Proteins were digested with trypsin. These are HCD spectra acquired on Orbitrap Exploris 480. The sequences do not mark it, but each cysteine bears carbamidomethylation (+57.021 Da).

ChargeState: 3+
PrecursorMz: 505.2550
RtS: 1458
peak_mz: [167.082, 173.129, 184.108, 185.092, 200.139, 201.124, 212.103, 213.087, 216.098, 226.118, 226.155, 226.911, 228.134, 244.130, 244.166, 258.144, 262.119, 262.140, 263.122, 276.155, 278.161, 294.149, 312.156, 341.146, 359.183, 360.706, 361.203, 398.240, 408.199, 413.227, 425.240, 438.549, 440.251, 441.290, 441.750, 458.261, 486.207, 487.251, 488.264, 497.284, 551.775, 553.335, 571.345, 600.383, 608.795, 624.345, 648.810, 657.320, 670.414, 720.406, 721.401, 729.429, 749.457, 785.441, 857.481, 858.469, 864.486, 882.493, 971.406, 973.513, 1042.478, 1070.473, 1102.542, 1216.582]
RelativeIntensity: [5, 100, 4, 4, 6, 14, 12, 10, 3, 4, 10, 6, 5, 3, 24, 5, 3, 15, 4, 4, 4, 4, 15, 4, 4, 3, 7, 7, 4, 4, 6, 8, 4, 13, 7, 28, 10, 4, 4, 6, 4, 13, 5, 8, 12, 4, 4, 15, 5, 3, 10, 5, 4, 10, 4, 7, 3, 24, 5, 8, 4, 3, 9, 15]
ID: TVPNEDEQ[Deamidated]TRVPK - high, 99%
Modified residues: deamidation on Q8; Molecular formula: C63H104N18O25; Theoretical neutral mass: 1512.7420 Da; Intensity explained: 45%; Backbone bonds with an ion: 8 of 12; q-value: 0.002; Measured neutral mass: 1512.743 Da
Identified fragments:
- a2, 173.129
- PN-CO internal, 184.108
- b2, 201.124
- PN internal, 212.103
- y2-H2O, 226.155
- y2, 244.166
- PNE internal, 341.146
- y11+++, 438.549
- y8++, 487.251
- y9++, 551.775
- y5, 600.383
- y10++, 608.795
- y11-NH3++, 648.810
- y11++, 657.320
- y6, 729.429
- y7, 858.469
- y9, 1102.542
- y10, 1216.582